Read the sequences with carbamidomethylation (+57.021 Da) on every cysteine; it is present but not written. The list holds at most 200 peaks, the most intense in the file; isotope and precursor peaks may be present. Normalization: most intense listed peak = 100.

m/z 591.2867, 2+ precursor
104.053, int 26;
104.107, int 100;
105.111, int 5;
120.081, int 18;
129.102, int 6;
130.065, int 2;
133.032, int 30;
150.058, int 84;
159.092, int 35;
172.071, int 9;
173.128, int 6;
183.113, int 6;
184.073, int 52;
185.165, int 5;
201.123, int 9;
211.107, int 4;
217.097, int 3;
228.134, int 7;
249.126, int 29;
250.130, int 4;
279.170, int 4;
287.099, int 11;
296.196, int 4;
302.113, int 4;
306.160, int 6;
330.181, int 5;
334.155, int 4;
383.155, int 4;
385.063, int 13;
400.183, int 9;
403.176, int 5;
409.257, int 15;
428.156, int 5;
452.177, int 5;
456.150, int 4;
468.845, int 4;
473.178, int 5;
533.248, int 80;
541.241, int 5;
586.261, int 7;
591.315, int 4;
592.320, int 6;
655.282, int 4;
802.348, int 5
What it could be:
* LNGDWFSIVM (0.99)
Calculated mass: 1180.5587 Da; Explained intensity: 38%; Bonds covered: 5 of 9; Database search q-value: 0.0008; Measured neutral mass: 1180.559 Da; Order not shown by the fragments: L1-N2, G3-D4, F6-I8
Fragment ions:
- 150.06: y(1)
- 249.13: y(2)
- 228.13: b(2)
- 400.18: b(4)
- 586.26: b(5)
- 211.11: b(2)-NH3
- 383.16: b(4)-NH3
- 802.35: b(7)-H2O
- 287.10: internal-NGD
- 473.18: internal-NGDW
- 104.05: immonium M
- 120.08: immonium F
- 159.09: immonium W
- 250.13: y(2) 13C

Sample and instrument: The sample originates from Rattus norvegicus. The study defines the protein composition of scent marks deposited by female rats and compares it with voided urine and clitoral gland extracts to identify the tissue origin of scent proteins. Samples come from Brown Norway and Wistar Han laboratory females and from wild-caught females, and were analysed by label-free quantitative proteomics. Sample details: method: nanoLC-MS/MS, data-dependent acquisition, label-free. Enzymatic digestion was performed using trypsin.